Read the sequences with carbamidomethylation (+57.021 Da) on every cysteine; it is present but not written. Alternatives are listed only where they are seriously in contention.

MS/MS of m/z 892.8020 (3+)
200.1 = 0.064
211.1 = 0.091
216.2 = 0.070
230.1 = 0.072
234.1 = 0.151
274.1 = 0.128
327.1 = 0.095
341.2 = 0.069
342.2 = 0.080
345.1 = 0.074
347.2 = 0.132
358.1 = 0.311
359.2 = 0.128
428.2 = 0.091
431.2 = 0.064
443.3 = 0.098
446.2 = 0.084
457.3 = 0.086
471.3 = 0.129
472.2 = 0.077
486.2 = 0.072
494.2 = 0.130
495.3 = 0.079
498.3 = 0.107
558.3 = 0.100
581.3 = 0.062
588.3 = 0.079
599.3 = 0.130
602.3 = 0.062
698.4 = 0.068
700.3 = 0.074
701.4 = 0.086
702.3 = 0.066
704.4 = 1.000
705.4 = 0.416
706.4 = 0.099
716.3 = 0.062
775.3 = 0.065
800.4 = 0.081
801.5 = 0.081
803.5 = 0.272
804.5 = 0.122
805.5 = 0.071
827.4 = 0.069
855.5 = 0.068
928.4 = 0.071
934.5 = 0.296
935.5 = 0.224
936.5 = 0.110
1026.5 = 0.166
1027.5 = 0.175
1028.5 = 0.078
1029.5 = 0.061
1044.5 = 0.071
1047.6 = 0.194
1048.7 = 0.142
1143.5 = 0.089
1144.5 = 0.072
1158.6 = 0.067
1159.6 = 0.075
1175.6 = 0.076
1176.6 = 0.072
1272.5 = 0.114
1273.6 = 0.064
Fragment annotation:
y2 +SK: 234.1
y3 +I: 347.2
y4 +F: 494.2
y6 +PL: 704.4
y7 +V: 803.5
y8 +M: 934.5
y9 +I: 1047.6
y10 +Q: 1175.6
y10(2+): 588.3
b3 +GDT: 274.1
b4 +A: 345.1
b5 +T: 446.2
b9: 775.3
b12 +PAT: 1044.5
b13 +V: 1143.5
b14 +E: 1272.5
b16(2+) +TG: 716.3
y2-H2O: 216.2
b4-H2O: 327.1
b12-NH3: 1027.5
b20-H2O(2+): 928.4
b12-H2O or b22-H2O(2+): 1026.5
y6+i: 705.4
y7+i: 804.5
y8+i: 935.5
b12-NH3+i: 1028.5
y9+i: 1048.7
b13+i: 1144.5
b14+i: 1273.6
Proposed peptides:
#1 GDTATGGSKPATVETGAQIMVPLFISK	firm
Mass error: +0.1 ppm
Explained intensity: 60%
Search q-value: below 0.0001
Organism: Trichodesmium erythraeum
Residues the ladder does not order: G1-T3, G6-K9, P10-T12, T15-G16, P22-L23, S26-K27

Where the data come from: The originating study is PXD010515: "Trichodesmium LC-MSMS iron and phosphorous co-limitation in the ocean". Taxon: Trichodesmium erythraeum IMS101. Sample details: strain: IMS101. Enzymatic digestion was performed using trypsin. Note that the instrument was Orbitrap Fusion. Fragments were measured at unit resolution, so match them within 0.5 m/z.